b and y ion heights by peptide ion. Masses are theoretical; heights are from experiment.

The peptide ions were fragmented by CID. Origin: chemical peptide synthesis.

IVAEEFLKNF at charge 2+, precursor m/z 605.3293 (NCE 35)
213.160 (11) [b2] 280.129 (42) [y2] 284.197 (3) [b3] 399.213 (1) [y6 2+] 408.224 (44) [y3]
413.239 (5) [b4] 463.735 (1) [y7 2+] 465.768 (3) [b8 2+] 499.253 (4) [y8 2+] 521.308 (14) [y4]
522.790 (35) [b9 2+] 542.282 (10) [b5] 548.787 (2) [y9 2+] 668.377 (12) [y5] 689.350 (16) [b6]
797.419 (10) [y6] 802.435 (62) [b7] 926.462 (7) [y7] 930.529 (100) [b8] 997.499 (45) [y8]
1044.572 (29) [b9] 1096.567 (1) [y9]

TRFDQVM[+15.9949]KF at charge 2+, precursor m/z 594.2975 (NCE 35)
258.156 (6) [b2] 294.181 (25) [y2] 324.659 (1) [b5 2+] 374.193 (3) [b6 2+] 392.189 (16) [y6 2+]
405.224 (3) [b3] 441.217 (15) [y3] 447.711 (7) [b7 2+] 511.758 (10) [b8 2+] 520.251 (74) [b4]
540.285 (8) [y4] 543.774 (1) [y8 2+] 648.310 (22) [b5] 668.344 (20) [y5] 747.378 (61) [b6]
783.371 (1) [y6] 894.414 (100) [b7] 930.439 (5) [y7] 1022.509 (6) [b8] 1086.540 (1) [y8]

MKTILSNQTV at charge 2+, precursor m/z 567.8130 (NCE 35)
219.134 (11) [y2] 260.143 (16) [b2] 294.183 (1) [b5 2+] 347.193 (7) [y3] 361.190 (8) [b3]
458.750 (5) [b8 2+] 461.235 (22) [y4] 474.274 (35) [b4] 502.293 (3) [y9 2+] 509.273 (64) [b9 2+]
548.267 (72) [y5] 587.359 (100) [b5] 661.352 (46) [y6] 674.391 (41) [b6] 774.436 (7) [y7]
788.433 (10) [b7] 875.483 (25) [y8] 916.492 (27) [b8] 1003.578 (3) [y9] 1017.540 (11) [b9]

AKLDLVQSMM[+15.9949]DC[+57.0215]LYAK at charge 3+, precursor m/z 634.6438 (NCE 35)
191.110 (1) [y3 2+] 200.139 (7) [b2] 218.150 (14) [y2] 271.171 (1) [b5 2+] 313.223 (3) [b3]
320.705 (2) [b6 2+] 327.668 (1) [y5 2+] 381.213 (30) [y3] 384.734 (16) [b7 2+] 385.181 (16) [y6 2+]
428.250 (19) [b4] 458.699 (34) [y7 2+] 494.297 (26) [y4] 524.219 (34) [y8 2+] 541.334 (34) [b5]
567.735 (49) [y9 2+] 624.802 (22) [b11 2+] 640.403 (36) [b6] 654.328 (15) [y5] 681.299 (30) [y11 2+]
704.817 (8) [b12 2+] 737.841 (8) [y12 2+] 761.359 (15) [b13 2+] 768.461 (33) [b7] 769.355 (69) [y6]
795.354 (5) [y13 2+] 842.891 (38) [b14 2+] 851.896 (21) [y14 2+] 855.493 (25) [b8] 878.409 (27) [b15 2+]
916.390 (100) [y7] 986.534 (12) [b9] 1047.431 (13) [y8] 1133.569 (2) [b10] 1134.463 (25) [y9]
1248.596 (1) [b11] 1262.521 (1) [y10] 1361.590 (1) [y11] 1408.627 (1) [b12] 1521.711 (1) [b13]

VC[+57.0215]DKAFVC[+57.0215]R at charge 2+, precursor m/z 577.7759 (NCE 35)
175.119 (5) [y1] 260.106 (17) [b2] 291.147 (1) [y4 2+] 326.665 (1) [y5 2+] 335.150 (14) [y2]
361.171 (1) [b6 2+] 375.133 (28) [b3] 390.713 (16) [y6 2+] 410.705 (1) [b7 2+] 434.218 (24) [y3]
448.226 (19) [y7 2+] 503.228 (21) [b4] 528.242 (92) [y8 2+] 574.265 (1) [b5] 581.286 (6) [y4]
652.324 (100) [y5] 721.334 (15) [b6] 780.419 (39) [y6] 820.402 (11) [b7] 895.445 (77) [y7]
980.433 (11) [b8] 1055.476 (1) [y8]

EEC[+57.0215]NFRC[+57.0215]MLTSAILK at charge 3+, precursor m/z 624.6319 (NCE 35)
187.144 (1) [y3 2+] 259.092 (3) [b2] 260.197 (8) [y2] 266.179 (1) [y5 2+] 316.703 (6) [y6 2+]
373.245 (14) [y7 2+] 373.281 (14) [y3] 418.671 (9) [b6 2+] 419.123 (6) [b3] 438.765 (2) [y8 2+]
444.318 (18) [y4] 498.687 (3) [b7 2+] 518.780 (10) [y9 2+] 531.350 (31) [y5] 533.166 (8) [b4]
564.207 (10) [b8 2+] 596.831 (66) [y10 2+] 632.398 (100) [y6] 670.365 (38) [y11 2+] 671.273 (21) [b10 2+]
680.234 (4) [b5] 714.789 (3) [b11 2+] 727.386 (34) [y12 2+] 745.482 (64) [y7] 750.307 (3) [b12 2+]
806.849 (5) [b13 2+] 807.402 (35) [y13 2+] 836.336 (4) [b6] 863.391 (6) [b14 2+] 871.923 (3) [y14 2+]
876.522 (13) [y8] 996.366 (1) [b7] 1036.553 (8) [y9] 1127.407 (1) [b8] 1192.654 (1) [y10]

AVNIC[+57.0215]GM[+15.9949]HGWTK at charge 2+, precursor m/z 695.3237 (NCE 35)
248.160 (8) [y2] 285.156 (23) [b3] 388.181 (2) [y6 2+] 398.240 (7) [b4] 416.692 (1) [y7 2+]
434.240 (8) [y3] 450.197 (9) [b8 2+] 491.261 (22) [y4] 496.707 (3) [y8 2+] 553.250 (7) [y9 2+]
558.270 (6) [b5] 571.747 (3) [b10 2+] 610.271 (100) [y10 2+] 615.292 (3) [b6] 622.271 (5) [b11 2+]
628.320 (16) [y5] 762.327 (3) [b7] 775.356 (3) [y6] 832.377 (28) [y7] 899.386 (11) [b8]
956.408 (8) [b9] 992.408 (55) [y8] 1105.492 (17) [y9] 1142.487 (14) [b10] 1219.535 (9) [y10]
1243.535 (6) [b11]

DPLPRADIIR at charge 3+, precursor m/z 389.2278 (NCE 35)
175.119 (1) [y1] 201.147 (1) [y3 2+] 213.087 (7) [b2] 258.661 (1) [y4 2+] 288.203 (1) [y2]
326.171 (17) [b3] 372.230 (2) [y6 2+] 383.198 (2) [b7 2+] 401.287 (1) [y3] 420.756 (100) [y7 2+]
423.224 (1) [b4] 477.298 (26) [y8 2+] 496.282 (1) [b9 2+] 516.314 (1) [y4] 525.825 (2) [y9 2+]
579.325 (1) [b5] 587.351 (1) [y5] 650.362 (1) [b6] 765.389 (1) [b7] 878.473 (1) [b8]

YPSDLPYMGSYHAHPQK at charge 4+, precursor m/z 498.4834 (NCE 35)
147.113 (1) [y1] 194.112 (1) [y5 3+] 255.145 (1) [y4 2+] 261.123 (2) [b2] 275.171 (1) [y2]
290.664 (1) [y5 2+] 294.152 (1) [y7 3+] 323.163 (1) [y8 3+] 342.170 (5) [y9 3+] 348.155 (1) [b3]
359.193 (1) [y6 2+] 372.224 (3) [y3] 385.850 (24) [y10 3+] 440.725 (4) [y7 2+] 463.182 (5) [b4]
472.556 (40) [y12 3+] 484.241 (11) [y8 2+] 509.283 (1) [y4] 510.250 (1) [y13 3+] 512.752 (66) [y9 2+]
540.570 (2) [b14 3+] 548.593 (3) [y14 3+] 576.266 (18) [b5] 578.272 (100) [y10 2+] 580.320 (2) [y5]
609.954 (7) [y16 3+] 615.607 (3) [b16 3+] 659.803 (31) [y11 2+] 673.319 (24) [b6] 706.303 (1) [b12 2+]
708.330 (10) [y12 2+] 717.379 (1) [y6] 741.822 (1) [b13 2+] 764.872 (1) [y13 2+] 810.351 (1) [b14 2+]
822.385 (1) [y14 2+] 836.383 (33) [b7] 858.877 (1) [b15 2+] 880.442 (1) [y7] 967.423 (1) [b8]
967.474 (1) [y8] 1024.444 (1) [b9] 1024.496 (1) [y9] 1155.536 (1) [y10]

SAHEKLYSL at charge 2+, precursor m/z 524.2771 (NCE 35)
159.076 (1) [b2] 219.134 (7) [y2] 277.140 (1) [b5 2+] 296.135 (4) [b3] 312.192 (1) [y5 2+]
333.682 (1) [b6 2+] 376.713 (1) [y6 2+] 382.197 (2) [y3] 415.214 (5) [b7 2+] 425.178 (4) [b4]
445.243 (100) [y7 2+] 458.730 (10) [b8 2+] 480.761 (4) [y8 2+] 495.281 (1) [y4] 553.273 (2) [b5]
623.376 (5) [y5] 666.357 (4) [b6] 752.419 (12) [y6] 829.420 (14) [b7] 889.478 (2) [y7]
916.452 (2) [b8] 960.515 (1) [y8]

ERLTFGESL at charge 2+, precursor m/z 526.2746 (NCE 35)
219.134 (69) [y2] 286.151 (8) [b2] 324.179 (1) [b5 2+] 348.177 (3) [y3] 399.235 (8) [b3]
405.198 (12) [y4] 417.211 (5) [b7 2+] 460.727 (70) [b8 2+] 500.283 (29) [b4] 552.266 (21) [y5]
647.351 (33) [b5] 653.314 (6) [y6] 704.373 (11) [b6] 766.398 (12) [y7] 833.415 (100) [b7]
920.447 (36) [b8]

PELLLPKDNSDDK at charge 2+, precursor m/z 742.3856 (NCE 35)
227.103 (7) [b2] 262.140 (5) [y2] 340.187 (22) [b3] 347.138 (1) [y6 2+] 377.167 (1) [y3]
396.255 (1) [b7 2+] 411.185 (1) [y7 2+] 453.271 (17) [b4] 459.712 (1) [y8 2+] 464.199 (1) [y4]
516.254 (2) [y9 2+] 554.306 (1) [b10 2+] 566.355 (15) [b5] 572.796 (1) [y10 2+] 578.242 (10) [y5]
629.338 (20) [y11 2+] 663.408 (1) [b6] 693.269 (5) [y6] 791.503 (1) [b7] 821.364 (2) [y7]
906.529 (7) [b8] 918.416 (100) [y8] 1020.572 (1) [b9] 1031.500 (24) [y9] 1107.604 (1) [b10]
1144.584 (10) [y10] 1222.631 (11) [b11] 1257.668 (5) [y11] 1337.658 (4) [b12] 1386.711 (1) [y12]

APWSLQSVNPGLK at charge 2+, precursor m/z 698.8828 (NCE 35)
260.197 (2) [y2] 314.195 (1) [y6 2+] 317.218 (3) [y3] 355.176 (13) [b3] 414.271 (59) [y4]
421.740 (1) [y8 2+] 442.208 (10) [b4] 478.282 (3) [y9 2+] 528.314 (55) [y5] 555.293 (19) [b5]
614.838 (29) [y11 2+] 627.382 (32) [y6] 663.364 (74) [y12 2+] 683.351 (30) [b6] 714.414 (87) [y7]
770.383 (8) [b7] 842.473 (100) [y8] 869.452 (12) [b8] 955.557 (47) [y9] 983.495 (22) [b9]
1042.589 (63) [y10] 1080.547 (1) [b10] 1137.569 (3) [b11] 1228.668 (25) [y11] 1250.653 (7) [b12]
1325.721 (1) [y12]